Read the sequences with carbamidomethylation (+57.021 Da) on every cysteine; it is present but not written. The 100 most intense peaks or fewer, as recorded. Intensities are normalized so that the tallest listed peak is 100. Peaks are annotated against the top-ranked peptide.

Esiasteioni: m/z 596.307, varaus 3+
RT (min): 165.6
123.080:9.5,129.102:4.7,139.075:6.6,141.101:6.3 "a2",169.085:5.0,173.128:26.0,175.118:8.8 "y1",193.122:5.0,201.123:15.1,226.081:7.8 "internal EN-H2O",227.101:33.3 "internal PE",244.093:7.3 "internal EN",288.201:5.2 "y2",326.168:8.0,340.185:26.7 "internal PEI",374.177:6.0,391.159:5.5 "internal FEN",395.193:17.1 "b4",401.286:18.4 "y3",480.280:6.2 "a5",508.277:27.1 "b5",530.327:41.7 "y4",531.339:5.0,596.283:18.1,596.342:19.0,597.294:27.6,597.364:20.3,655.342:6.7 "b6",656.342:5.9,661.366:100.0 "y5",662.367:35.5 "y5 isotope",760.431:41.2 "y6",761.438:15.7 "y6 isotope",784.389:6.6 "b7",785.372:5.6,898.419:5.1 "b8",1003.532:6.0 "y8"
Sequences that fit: {"PAPEIFENEVMELLR": "99%"}
Modified residues: none
Intensity explained: 70%
Bond coverage: 11 of 14
Source protein: Succinate dehydrogenase assembly factor 2, mitochondrial (Sdhaf2, Q8C6I2)
Taxon: Mus musculus
Order not fixed by the main ion series: P1-E4

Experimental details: The material is from Mus musculus. Digestion: trypsin. The peptide ions were fragmented by HCD; the mass spectrometer was Q Exactive.